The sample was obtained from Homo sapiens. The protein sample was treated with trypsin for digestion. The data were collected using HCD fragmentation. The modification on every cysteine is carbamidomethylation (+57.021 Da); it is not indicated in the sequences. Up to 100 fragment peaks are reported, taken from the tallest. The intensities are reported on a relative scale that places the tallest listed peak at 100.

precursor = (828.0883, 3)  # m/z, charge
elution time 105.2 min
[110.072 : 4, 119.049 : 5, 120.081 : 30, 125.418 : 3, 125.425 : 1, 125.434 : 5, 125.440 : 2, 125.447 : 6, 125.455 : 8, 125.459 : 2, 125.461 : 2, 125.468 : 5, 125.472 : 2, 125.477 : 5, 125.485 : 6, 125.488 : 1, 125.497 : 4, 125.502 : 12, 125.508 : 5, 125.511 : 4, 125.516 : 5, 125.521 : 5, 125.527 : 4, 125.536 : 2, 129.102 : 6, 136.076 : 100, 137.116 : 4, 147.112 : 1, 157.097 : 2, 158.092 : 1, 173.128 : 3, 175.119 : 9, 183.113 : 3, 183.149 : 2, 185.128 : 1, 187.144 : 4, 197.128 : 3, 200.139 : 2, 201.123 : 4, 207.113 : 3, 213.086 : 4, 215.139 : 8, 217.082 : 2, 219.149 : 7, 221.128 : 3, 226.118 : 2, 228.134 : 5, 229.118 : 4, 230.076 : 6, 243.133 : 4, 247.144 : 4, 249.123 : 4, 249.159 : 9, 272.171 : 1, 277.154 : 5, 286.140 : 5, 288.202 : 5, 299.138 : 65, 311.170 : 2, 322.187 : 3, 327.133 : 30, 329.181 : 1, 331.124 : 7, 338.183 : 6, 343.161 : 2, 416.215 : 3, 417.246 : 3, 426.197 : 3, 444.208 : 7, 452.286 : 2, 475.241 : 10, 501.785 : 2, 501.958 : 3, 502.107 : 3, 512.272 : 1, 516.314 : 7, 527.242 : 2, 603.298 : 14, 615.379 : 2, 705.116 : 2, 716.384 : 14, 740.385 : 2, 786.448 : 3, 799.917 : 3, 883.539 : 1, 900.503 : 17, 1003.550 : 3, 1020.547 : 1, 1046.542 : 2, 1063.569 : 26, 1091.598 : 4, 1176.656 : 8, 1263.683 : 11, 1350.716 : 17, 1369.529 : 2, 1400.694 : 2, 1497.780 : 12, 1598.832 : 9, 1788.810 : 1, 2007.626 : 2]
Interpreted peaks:
y1: 175.119
y2: 338.183
y3: 475.241
y4: 603.298
y5: 716.384
y7: 900.503
y8: 1063.569
y9: 1176.656
y10: 1263.683
y11: 1350.716
y12: 1497.780
y13: 1598.832
y13 2+: 799.917
b2: 327.133
y1-NH3: 158.092
y8-NH3: 1046.542
y12-H2O 2+: 740.385
a2: 299.138
int(SI-CO): 173.128
int(SI-H2O): 183.113
int(AL): 185.128
int(LT-CO): 187.144
int(LT-H2O): 197.128
int(NL-CO): 200.139
int(SI): 201.123
int(LT): 215.139
int(TD): 217.082
int(TF-CO): 221.128
int(NL): 228.134
int(DN): 230.076
int(TF): 249.123
int(YL-CO): 249.159
int(YL): 277.154
int(NLT-H2O): 311.170
int(NLT): 329.181
int(TDN): 331.124
int(DNL): 343.161
int(LTDN): 444.208
imm(H): 110.072
imm(F): 120.081
imm(Y): 136.076
Potential peptides: {"YYLTDNLTFSSIYALIQHYR isolated at M+1": 0.90}
Molecular formula: C117H169N27O33
Calculated monoisotopic mass: 2480.2376 Da
Share of listed intensity explained: 70%
Protein: 1-phosphatidylinositol 4,5-bisphosphate phosphodiesterase gamma-2 (PLCG2, P16885)
Position in protein: 599-618
Stretches of unproven order: L3-L7, A14-L15